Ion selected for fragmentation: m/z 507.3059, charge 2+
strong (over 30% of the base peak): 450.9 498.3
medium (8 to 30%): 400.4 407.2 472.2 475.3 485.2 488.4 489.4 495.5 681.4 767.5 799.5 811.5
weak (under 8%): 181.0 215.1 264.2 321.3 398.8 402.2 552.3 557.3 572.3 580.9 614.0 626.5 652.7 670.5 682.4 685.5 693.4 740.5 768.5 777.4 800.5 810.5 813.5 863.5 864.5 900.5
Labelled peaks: parent-H2O 2+ (498.3), y8 2+ (450.9), y7 2+ (400.4), y7 (799.5), y5 (557.3), b8 (863.5), y3 (321.3), b6 (693.4), y8 (900.5), y2 (264.2), y6 (685.5), y7 iso1 (800.5), b8 iso1 (864.5), b2 (215.1)
Match: ITNQVHGLK(+4.03)
Confidence in the match: confident, 99%
Other possibilities: none found
Mods: a SILAC label on K9
Theoretical neutral mass: 1012.5967 Da
Share of listed intensity explained: 46%
Cleavages seen: 7 of 8
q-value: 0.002
Protein match: 26S proteasome non-ATPase regulatory subunit 7 (PSMD7, P51665)
Location: 191-199
Taxon: Homo sapiens

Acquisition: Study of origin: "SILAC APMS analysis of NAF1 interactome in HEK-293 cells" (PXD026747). This one is from Homo sapiens. Recorded for this sample: strain: Flp-In T-REx 293; material: cells; time: 3 h induction. Proteins were digested with trypsin. These spectra were measured on LTQ Orbitrap Elite. Fragments were measured at unit resolution, so match them within 0.5 m/z.